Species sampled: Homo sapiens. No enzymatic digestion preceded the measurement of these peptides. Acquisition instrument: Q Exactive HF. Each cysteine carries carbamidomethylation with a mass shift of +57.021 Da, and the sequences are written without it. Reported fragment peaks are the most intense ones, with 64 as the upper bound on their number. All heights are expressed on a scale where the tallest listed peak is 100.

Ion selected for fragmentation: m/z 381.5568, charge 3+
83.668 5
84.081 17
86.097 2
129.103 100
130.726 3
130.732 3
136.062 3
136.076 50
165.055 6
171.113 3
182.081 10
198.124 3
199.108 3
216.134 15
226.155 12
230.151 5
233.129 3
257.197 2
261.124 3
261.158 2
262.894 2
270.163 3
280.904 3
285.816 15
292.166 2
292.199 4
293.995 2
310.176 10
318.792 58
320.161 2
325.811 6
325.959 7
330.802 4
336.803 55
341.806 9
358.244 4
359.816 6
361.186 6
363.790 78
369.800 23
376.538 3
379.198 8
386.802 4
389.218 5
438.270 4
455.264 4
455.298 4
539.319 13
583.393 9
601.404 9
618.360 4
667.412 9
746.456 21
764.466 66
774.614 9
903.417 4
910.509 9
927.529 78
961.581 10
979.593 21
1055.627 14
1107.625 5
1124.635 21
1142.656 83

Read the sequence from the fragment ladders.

The 3+ precursor at m/z 381.5568 corresponds to a neutral mass of 1141.649 Da.

y series from the C-terminal end, starting value H2O + H+ (19.018):
y1 182.081: +163.063 = Y
y2 310.176: +128.095 = K
y3 438.270: +128.094 = K
y4 539.319: +101.049 = T
y5 667.412: +128.093 = K
y6 764.466: +97.054 = P
y7 927.529: +163.063 = Y
y8 1055.627: +128.098 = K
Taking the last y ion from MH+ leaves 87.03 = S

b series from the N-terminal end, starting value H+ (1.007):
b2 216.134: +215.127 = a mass that would fit K + S
b3 379.198: +163.064 = Y
b? 961.581: +582.383 = a gap that this step does not resolve
From the last b ion up to MH+ less water: 163.06 = Y

The matching sequence is SKYPKTKKY, which has a calculated mass of 1141.650 Da.

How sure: near certain, 99%
Marked peaks:
| m/z | ion |
|---|---|
| 84.08 | imm K-NH3 |
| 136.08 | imm Y |
| 182.08 | y(1) |
| 198.12 | b(2)-H2O |
| 199.11 | b(2)-NH3 |
| 216.13 | b(2) |
| 261.16 | y(4)-H2O^2+ |
| 270.16 | y(4)^2+ |
| 292.17 | y(2)-H2O |
| 310.18 | y(2) |
| 358.24 | internal-KTK |
| 361.19 | b(3)-H2O |
| 379.20 | b(3) |
| 389.22 | internal-KYP |
| 438.27 | y(3) |
| 455.26 | y(7)-H2O^2+ |
| 455.30 | internal-PKTK |
| 539.32 | y(4) |
| 583.39 | internal-PKTKK |
| 667.41 | y(5) |
| 746.46 | y(6)-H2O |
| 764.47 | y(6) |
| 910.51 | y(7)-NH3 |
| 927.53 | y(7) |
| 961.58 | b(8) |
| 1055.63 | y(8) |
| 1142.66 | precursor |